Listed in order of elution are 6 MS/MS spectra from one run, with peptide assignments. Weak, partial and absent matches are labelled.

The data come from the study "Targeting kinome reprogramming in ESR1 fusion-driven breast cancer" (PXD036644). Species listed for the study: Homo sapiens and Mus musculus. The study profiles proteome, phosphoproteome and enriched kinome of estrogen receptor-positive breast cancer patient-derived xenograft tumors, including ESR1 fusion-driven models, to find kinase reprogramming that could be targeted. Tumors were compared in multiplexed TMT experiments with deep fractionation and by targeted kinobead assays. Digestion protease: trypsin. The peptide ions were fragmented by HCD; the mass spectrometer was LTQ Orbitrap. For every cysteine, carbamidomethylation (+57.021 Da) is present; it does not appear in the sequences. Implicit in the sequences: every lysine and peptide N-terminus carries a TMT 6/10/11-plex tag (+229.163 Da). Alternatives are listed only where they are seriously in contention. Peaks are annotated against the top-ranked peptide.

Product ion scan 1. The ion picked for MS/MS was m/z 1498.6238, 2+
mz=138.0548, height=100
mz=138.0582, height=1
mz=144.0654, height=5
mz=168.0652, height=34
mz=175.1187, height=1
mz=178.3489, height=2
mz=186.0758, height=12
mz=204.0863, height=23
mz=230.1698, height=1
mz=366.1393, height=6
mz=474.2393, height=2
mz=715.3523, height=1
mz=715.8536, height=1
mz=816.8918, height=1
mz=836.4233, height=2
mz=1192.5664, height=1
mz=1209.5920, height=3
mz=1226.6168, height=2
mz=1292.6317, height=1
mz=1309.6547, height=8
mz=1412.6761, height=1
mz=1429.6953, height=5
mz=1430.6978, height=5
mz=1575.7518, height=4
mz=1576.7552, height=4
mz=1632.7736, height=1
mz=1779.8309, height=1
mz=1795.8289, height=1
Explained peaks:
175.1187: y1
474.2393: b2
138.0548: HexNAc fragment oxonium
144.0654: HexNAc fragment oxonium
168.0652: HexNAc-2H2O oxonium
186.0758: HexNAc-H2O oxonium
204.0863: HexNAc oxonium
366.1393: HexHexNAc oxonium
715.3523: Y1^2
816.8918: Y2^2
1226.6168: Y0
1429.6953: Y1
1575.7518: Y1+Fuc
1632.7736: Y2
230.1698: tag ion
715.8536: Y1^2 iso1
1430.6978: Y1 iso1
1576.7552: Y1+Fuc iso1
Peptide: EDYNSTLR carrying about 1769 Da of N-glycan of unsettled composition, taking the precursor as the M+1 isotope peak - 0.90

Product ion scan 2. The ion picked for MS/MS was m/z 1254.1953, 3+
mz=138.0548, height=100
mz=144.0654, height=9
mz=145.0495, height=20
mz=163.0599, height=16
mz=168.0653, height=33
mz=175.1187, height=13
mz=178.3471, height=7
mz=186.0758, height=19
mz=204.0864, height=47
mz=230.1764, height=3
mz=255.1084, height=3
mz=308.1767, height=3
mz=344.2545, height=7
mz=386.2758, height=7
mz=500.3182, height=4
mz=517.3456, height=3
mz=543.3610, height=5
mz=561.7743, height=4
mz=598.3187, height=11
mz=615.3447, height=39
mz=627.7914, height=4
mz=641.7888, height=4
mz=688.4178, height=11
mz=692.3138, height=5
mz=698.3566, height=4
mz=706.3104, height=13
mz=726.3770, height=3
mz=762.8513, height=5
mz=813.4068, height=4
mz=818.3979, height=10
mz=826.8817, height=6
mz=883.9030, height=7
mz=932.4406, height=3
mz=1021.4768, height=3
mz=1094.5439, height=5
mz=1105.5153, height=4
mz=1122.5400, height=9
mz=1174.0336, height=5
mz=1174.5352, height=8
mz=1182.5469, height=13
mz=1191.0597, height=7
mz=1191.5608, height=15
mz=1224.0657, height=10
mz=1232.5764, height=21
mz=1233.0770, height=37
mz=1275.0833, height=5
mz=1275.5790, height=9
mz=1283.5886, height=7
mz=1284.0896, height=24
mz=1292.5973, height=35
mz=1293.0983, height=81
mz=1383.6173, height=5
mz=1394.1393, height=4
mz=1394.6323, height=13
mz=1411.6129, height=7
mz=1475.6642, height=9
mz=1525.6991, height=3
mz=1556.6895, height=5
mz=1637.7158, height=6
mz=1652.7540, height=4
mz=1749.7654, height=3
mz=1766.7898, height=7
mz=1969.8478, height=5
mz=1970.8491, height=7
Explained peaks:
175.1187: y1
386.2758: b1
500.3182: b2
615.3447: b3
308.1767: b3^2
1122.5400: b8
561.7743: b8^2
641.7888: b9^2
1411.6129: b10
706.3104: b10^2
762.8513: b11^2
1652.7540: b12
826.8817: b12^2
1766.7898: b13
883.9030: b13^2
598.3187: b3-NH3
726.3770: b5-NH3
813.4068: b6-NH3
1105.5153: b8-NH3
1749.7654: b13-NH3
1094.5439: a8
1383.6173: a10
138.0548: HexNAc fragment oxonium
144.0654: HexNAc fragment oxonium
168.0653: HexNAc-2H2O oxonium
186.0758: HexNAc-H2O oxonium
204.0864: HexNAc oxonium
1191.0597: Y0^2
1292.5973: Y1^2
1394.1393: Y2^2
1191.5608: Y0^2 iso1
1293.0983: Y1^2 iso1
1394.6323: Y2^2 iso1
Peptide: RNDAGSYECEIQNPASAN[Glycan:HexNAc2Hex6]R at M+1 - 0.90
Bond coverage: 10 of 18

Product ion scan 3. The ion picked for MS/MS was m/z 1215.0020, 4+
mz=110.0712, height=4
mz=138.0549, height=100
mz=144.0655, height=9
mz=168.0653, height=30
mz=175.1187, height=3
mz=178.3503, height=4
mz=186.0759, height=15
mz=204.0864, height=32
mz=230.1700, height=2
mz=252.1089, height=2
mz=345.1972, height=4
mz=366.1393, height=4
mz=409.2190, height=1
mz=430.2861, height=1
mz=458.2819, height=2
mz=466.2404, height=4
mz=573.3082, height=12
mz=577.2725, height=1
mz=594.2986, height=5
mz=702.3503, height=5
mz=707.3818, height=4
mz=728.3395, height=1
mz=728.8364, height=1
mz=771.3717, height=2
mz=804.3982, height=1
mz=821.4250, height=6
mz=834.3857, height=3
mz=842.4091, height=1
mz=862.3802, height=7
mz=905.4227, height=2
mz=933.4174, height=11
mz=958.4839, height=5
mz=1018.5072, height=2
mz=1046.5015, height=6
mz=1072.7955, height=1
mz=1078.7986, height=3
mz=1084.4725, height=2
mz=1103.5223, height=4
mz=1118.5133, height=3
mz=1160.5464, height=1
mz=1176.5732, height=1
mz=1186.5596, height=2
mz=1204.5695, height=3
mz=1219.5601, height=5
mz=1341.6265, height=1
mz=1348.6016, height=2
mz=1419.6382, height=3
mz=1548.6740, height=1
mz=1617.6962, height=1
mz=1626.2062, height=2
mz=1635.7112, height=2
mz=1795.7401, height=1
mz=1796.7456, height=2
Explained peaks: no ion series assigned
Peptide: no peptide assigned

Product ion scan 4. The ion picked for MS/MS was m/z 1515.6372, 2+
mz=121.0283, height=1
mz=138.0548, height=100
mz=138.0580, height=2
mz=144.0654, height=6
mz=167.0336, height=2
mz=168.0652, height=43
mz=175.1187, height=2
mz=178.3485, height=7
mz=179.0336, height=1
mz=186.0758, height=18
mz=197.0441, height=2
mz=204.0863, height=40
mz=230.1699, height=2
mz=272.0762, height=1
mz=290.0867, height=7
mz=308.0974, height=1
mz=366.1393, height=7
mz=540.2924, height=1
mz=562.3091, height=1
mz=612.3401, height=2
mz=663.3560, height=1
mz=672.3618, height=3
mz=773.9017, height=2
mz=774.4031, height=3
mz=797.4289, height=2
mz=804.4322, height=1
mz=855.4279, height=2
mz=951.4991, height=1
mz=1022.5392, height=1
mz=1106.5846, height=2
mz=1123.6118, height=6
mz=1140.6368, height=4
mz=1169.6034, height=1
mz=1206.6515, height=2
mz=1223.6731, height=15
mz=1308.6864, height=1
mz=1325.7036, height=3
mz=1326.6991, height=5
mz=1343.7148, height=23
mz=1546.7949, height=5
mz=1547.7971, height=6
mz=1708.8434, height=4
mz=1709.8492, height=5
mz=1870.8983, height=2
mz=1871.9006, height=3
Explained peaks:
175.1187: y1
540.2924: y4
797.4289: y7
138.0548: HexNAc fragment oxonium
144.0654: HexNAc fragment oxonium
168.0652: HexNAc-2H2O oxonium
186.0758: HexNAc-H2O oxonium
204.0863: HexNAc oxonium
290.0867: NeuGc-H2O oxonium
308.0974: NeuGc oxonium
366.1393: HexHexNAc oxonium
672.3618: Y1^2
773.9017: Y2^2
1140.6368: Y0
1343.7148: Y1
1546.7949: Y2
1708.8434: Y3
1870.8983: Y4
230.1699: tag ion
774.4031: Y2^2 iso1
1547.7971: Y2 iso1
1709.8492: Y3 iso1
1871.9006: Y4 iso1
Peptide: N[Glycan:HexNAc3Hex6NeuGc1]GSLFAFR at M+1 - 0.90
Bond coverage: 3 of 7

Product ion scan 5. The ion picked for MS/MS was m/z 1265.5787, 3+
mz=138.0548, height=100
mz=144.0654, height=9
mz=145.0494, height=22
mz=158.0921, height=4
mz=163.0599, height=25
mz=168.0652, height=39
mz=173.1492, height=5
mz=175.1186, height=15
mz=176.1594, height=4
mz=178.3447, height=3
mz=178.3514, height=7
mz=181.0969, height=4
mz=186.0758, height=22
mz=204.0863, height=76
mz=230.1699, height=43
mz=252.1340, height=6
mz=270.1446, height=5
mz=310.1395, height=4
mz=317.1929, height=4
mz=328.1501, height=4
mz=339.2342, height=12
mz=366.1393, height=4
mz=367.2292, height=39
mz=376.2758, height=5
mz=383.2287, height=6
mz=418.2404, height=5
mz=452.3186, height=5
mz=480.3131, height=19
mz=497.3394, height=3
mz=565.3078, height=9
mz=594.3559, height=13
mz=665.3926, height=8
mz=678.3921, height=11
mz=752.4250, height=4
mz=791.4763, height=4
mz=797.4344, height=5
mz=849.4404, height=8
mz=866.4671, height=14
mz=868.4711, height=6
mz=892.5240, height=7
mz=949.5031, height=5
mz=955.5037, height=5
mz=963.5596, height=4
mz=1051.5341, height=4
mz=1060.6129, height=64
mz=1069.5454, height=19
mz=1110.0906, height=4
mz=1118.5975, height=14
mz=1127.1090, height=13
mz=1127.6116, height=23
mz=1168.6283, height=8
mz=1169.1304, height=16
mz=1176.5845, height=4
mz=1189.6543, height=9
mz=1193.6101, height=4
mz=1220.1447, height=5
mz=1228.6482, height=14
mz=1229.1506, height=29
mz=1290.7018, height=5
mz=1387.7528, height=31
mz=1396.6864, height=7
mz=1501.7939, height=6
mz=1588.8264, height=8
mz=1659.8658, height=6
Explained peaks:
175.1186: y1
317.1929: y3
418.2404: y4
565.3078: y5
678.3921: y6
791.4763: y7
892.5240: y8
963.5596: y9
1060.6129: y10
1189.6543: y11
1290.7018: y12
1387.7528: y13
1501.7939: y14
1588.8264: y15
1659.8658: y16
367.2292: b1
480.3131: b2
594.3559: b3
665.3926: b4
752.4250: b5
866.4671: b6
1193.6101: b9
158.0921: y1-NH3
849.4404: b6-NH3
1176.5845: b9-NH3
339.2342: a1
452.3186: a2
138.0548: HexNAc fragment oxonium
144.0654: HexNAc fragment oxonium
168.0652: HexNAc-2H2O oxonium
186.0758: HexNAc-H2O oxonium
204.0863: HexNAc oxonium
366.1393: HexHexNAc oxonium
1127.1090: Y0^2
1228.6482: Y1^2
252.1340: int PAT-H2O
270.1446: int PAT
310.1395: int PTE-H2O
328.1501: int PTE
383.2287: int PATI
230.1699: tag ion
1127.6116: Y0^2 iso1
1229.1506: Y1^2 iso1
Peptide: HLNASNPTEPATIIFTAAR carrying about 1540 Da of N-glycan of unsettled composition, taking the precursor as the M+1 isotope peak - 0.90

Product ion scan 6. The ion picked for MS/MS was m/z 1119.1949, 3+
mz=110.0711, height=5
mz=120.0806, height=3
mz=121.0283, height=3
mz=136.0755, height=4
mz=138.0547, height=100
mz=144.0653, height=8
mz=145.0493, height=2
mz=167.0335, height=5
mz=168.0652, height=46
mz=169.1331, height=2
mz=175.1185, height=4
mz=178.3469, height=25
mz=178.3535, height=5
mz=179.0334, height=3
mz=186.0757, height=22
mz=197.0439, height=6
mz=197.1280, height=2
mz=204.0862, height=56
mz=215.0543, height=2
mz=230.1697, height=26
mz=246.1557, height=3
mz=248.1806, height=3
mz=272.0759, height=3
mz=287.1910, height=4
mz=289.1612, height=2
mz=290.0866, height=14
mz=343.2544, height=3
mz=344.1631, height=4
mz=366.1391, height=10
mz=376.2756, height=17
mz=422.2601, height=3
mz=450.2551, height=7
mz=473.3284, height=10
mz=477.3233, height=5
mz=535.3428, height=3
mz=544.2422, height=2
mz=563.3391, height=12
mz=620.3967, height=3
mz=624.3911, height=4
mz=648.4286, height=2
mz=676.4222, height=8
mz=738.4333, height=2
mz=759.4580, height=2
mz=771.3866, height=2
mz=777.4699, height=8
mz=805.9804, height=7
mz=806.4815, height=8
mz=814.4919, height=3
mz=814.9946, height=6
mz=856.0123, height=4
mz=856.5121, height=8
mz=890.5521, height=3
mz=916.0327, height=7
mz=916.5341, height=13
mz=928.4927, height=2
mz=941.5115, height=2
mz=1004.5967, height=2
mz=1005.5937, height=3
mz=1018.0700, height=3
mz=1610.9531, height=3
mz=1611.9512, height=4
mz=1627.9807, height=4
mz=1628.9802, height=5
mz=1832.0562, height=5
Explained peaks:
376.2756: y1
477.3233: y2
624.3911: y3
738.4333: y4
287.1910: b1
450.2551: b2
563.3391: b3
676.4222: b4
777.4699: b5
890.5521: b6
1004.5967: b7
759.4580: b5-H2O
422.2601: a2
535.3428: a3
648.4286: a4
138.0547: HexNAc fragment oxonium
144.0653: HexNAc fragment oxonium
168.0652: HexNAc-2H2O oxonium
186.0757: HexNAc-H2O oxonium
204.0862: HexNAc oxonium
290.0866: NeuGc-H2O oxonium
366.1391: HexHexNAc oxonium
814.4919: Y0^2
916.0327: Y1^2
1627.9807: Y0
120.0806: imm F
136.0755: imm Y
230.1697: tag ion
814.9946: Y0^2 iso1
916.5341: Y1^2 iso1
1005.5937: b7 iso1
1628.9802: Y0 iso1
Peptide: GYLLTLN[Glycan:HexNAc3Hex5NeuGc1]FTK at M+1 - 0.90
Bond coverage: 9 of 9